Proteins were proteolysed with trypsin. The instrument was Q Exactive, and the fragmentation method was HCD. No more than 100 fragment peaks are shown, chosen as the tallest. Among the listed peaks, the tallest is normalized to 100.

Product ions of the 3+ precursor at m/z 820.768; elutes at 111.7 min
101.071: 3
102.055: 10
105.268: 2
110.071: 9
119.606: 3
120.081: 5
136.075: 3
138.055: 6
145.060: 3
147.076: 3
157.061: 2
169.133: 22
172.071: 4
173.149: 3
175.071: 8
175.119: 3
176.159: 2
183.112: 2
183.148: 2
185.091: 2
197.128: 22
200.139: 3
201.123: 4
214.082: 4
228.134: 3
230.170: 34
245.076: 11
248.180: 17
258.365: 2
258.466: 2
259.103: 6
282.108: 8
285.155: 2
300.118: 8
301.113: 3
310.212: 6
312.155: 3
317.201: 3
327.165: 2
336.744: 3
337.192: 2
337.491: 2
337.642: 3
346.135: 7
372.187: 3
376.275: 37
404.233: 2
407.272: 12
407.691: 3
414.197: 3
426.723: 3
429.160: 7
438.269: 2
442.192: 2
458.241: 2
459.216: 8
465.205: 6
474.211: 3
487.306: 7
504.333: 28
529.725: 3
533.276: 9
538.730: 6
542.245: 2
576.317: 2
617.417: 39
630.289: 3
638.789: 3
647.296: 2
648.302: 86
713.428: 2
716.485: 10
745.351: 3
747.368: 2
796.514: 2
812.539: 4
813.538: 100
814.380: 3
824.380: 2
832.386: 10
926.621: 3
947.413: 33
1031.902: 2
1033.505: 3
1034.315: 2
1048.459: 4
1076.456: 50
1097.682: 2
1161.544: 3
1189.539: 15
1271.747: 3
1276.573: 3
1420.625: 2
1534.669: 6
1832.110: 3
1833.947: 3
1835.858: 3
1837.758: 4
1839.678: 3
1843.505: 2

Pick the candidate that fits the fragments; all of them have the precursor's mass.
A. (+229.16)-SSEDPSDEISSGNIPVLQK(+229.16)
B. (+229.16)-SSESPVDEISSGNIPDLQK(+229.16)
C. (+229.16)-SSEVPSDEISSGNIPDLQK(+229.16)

The answer is A, (+229.16)-SSEDPSDEISSGNIPVLQK(+229.16).

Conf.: 0.99
Fragment annotation: y1 376.275 | y2 504.333 | y3 617.417 | y4 716.485 | y5 813.538 | y5(2+) 407.272 | y6 926.621 | y8 1097.682 | y10 1271.747 | b1 317.201 | b2 404.233 | b3 533.276 | b4 648.302 | b5 745.351 | b6 832.386 | b7 947.413 | b8 1076.456 | b9 1189.539 | b10 1276.573 | b12 1420.625 | b13 1534.669 | y2-17 487.306 | y5-17 796.514 | b4-18 630.289 | b6-18 814.380 | a8 1048.459 | a9 1161.544 | internal-SG 145.060 | internal-SS-28 147.076 | internal-SS-18 157.061 | internal-PV-28 169.133 | internal-GN 172.071 | internal-SS 175.071 | internal-IS-18 183.112 | internal-PS 185.091 | internal-PV 197.128 | internal-NI-28 200.139 | internal-IS 201.123 | internal-NI 228.134 | internal-ED 245.076 | internal-SGN 259.103 | internal-DPS-18 282.108 | internal-GNI 285.155 | internal-DPS 300.118 | internal-IPV 310.212 | internal-SSGN 346.135 | internal-SGNI 372.187 | internal-SEDP 429.160 | internal-PVLQ 438.269 | internal-PSDEI 542.245 | Q immonium 101.071 | E immonium 102.055 | intact tag 230.170